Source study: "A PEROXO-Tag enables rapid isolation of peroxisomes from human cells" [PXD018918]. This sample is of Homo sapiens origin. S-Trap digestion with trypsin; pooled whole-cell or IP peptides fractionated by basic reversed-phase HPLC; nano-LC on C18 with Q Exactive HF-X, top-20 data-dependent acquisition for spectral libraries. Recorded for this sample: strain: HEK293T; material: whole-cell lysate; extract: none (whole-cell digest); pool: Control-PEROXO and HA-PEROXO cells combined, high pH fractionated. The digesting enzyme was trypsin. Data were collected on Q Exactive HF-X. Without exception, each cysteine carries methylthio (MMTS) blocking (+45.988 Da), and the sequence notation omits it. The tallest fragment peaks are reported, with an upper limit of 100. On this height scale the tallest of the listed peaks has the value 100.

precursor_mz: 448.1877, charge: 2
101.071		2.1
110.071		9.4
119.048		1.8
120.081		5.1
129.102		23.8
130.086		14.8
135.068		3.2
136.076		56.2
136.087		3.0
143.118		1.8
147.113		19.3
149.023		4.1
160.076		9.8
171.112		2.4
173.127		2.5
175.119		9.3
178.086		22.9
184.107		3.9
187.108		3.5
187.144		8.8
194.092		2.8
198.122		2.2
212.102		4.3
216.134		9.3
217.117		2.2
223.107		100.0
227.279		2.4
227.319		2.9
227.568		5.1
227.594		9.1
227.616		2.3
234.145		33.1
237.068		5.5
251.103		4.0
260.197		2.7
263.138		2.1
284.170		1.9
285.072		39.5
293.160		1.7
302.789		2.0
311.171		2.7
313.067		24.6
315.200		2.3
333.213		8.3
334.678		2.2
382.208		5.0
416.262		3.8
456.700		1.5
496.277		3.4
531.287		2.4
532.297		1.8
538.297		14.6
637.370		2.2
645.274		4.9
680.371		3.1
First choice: SYCYVSK, 99%
PTMs: only the fixed ones
Molecular formula: C39H58N8O12S2
Explained intensity: 67%
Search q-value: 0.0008
Organism: Homo sapiens
Assigned peaks: a2 = 223.107, imm. Y = 136.076, internal YC-CO = 285.072, y2 = 234.145, internal YC = 313.067, y1-H2O = 129.102, y1 = 147.113, y1-NH3 = 130.086, y2-H2O = 216.134, y3 = 333.213, y5 = 645.274, b2 = 251.103, internal VS = 187.108, y4 = 496.277, y3-H2O = 315.200, y2-NH3 = 217.117, internal YV = 263.138